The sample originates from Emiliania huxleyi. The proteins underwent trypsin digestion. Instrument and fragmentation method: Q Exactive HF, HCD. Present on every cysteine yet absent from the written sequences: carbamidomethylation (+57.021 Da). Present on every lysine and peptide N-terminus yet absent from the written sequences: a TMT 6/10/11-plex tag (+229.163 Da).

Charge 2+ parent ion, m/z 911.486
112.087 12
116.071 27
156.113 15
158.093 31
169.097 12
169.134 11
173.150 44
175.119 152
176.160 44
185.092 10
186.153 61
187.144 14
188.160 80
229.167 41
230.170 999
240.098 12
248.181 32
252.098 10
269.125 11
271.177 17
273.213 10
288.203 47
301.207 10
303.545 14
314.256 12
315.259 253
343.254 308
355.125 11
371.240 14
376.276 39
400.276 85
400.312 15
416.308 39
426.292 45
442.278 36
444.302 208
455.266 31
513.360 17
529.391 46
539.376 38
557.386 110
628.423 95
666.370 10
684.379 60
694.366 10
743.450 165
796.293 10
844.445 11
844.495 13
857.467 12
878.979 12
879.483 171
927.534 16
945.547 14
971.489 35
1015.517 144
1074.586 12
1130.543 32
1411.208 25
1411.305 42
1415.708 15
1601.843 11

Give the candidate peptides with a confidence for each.
* ITLADTTEQNAM[Oxidation]LR, probability 0.99

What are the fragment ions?
* 112.087 = Imm-R-NH3
* 158.093 = y1-NH3
* 175.119 = y1
* 230.170 = cleaved tag
* 271.177 = y2-NH3
* 288.203 = y2
* 315.259 = a1
* 343.254 = b1
* 371.240 = y3-CH4SO
* 416.308 = a2
* 426.292 = b2-H2O
* 442.278 = y4-CH4SO
* 444.302 = b2
* 529.391 = a3
* 539.376 = b3-H2O
* 557.386 = b3
* 628.423 = b4
* 684.379 = y6-CH4SO
* 743.450 = b5
* 844.495 = b6
* 879.483 = precursor-CH4SO 2+
* 927.534 = b7-H2O
* 945.547 = b7
* 1015.517 = y9-CH4SO
* 1074.586 = b8
* 1130.543 = y10-CH4SO
* 1415.708 = y13-CH4SO

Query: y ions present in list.
y1 and y2.